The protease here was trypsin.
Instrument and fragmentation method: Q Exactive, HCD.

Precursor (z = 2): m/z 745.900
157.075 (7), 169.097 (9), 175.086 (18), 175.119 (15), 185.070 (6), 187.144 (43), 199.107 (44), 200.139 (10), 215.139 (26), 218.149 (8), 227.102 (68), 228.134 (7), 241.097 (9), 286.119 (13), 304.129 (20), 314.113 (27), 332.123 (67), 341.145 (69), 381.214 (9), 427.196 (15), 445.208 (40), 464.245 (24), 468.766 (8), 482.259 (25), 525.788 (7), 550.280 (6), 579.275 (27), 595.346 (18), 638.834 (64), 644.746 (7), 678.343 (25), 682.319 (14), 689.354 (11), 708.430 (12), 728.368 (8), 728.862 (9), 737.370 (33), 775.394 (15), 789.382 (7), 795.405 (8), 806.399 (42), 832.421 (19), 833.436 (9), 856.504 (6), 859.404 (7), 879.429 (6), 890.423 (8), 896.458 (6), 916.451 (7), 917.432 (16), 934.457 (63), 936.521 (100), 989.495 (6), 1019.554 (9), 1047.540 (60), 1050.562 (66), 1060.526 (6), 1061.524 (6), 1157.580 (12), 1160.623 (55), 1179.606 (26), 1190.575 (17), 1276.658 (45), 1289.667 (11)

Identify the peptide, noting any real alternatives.
1) ITPENPMLITYAK	99%

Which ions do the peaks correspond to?
ion	m/z
y2 +AK	218.149
y3 +Y	381.214
y4 +T	482.259
y5 +I	595.346
y6 +L	708.430
y8 +PM	936.521
y8²⁺	468.766
y9 +N	1050.562
y9²⁺	525.788
y10 +E	1179.606
y11 +P	1276.658
y11²⁺	638.834
y12²⁺ +T	689.354
b2 +IT	215.139
b8	896.458
y2-H2O	200.139
y4-H2O	464.245
b8-NH3	879.429
a2	187.144
int PEN	341.145
int PENPML	682.319

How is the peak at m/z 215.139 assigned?
The peak at m/z 215.139 comes from b2, that is, the first 2 residues (IT), charge 1+.

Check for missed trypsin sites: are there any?
Missed sites: 0.

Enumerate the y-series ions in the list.
y2, y3, y4, y5, y6, y8, y9, y10, y11 and y12.

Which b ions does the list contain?
b2 and b8.